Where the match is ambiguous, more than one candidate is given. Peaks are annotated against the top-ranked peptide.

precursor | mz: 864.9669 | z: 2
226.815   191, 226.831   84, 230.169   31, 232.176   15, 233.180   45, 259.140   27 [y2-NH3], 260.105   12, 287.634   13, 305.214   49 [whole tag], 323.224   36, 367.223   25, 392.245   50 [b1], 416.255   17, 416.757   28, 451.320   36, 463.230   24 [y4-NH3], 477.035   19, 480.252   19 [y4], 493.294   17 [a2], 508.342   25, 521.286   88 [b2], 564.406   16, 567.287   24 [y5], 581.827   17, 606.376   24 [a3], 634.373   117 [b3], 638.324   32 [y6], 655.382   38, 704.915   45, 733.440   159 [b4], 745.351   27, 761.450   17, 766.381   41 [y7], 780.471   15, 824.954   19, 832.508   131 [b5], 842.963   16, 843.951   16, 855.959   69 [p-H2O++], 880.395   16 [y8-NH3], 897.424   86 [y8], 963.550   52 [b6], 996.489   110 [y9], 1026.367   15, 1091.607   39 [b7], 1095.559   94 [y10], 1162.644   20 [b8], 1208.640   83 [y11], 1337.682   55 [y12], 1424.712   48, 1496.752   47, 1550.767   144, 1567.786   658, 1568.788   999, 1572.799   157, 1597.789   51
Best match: [TMTpro]-SELVVMQASGFTR
Certainty: 99%
Alternatives: none in contention
PTMs: a TMTpro tag on the N-terminus
Chemical formula: C69[13C]7H126N18[15N]2O23S
Calculated monoisotopic mass: 1727.9201 Da
Matched intensity: 33%
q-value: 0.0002
Neutral mass: 1727.919 Da

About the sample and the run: Digestion protease: trypsin. Instrument: Orbitrap Fusion Lumos.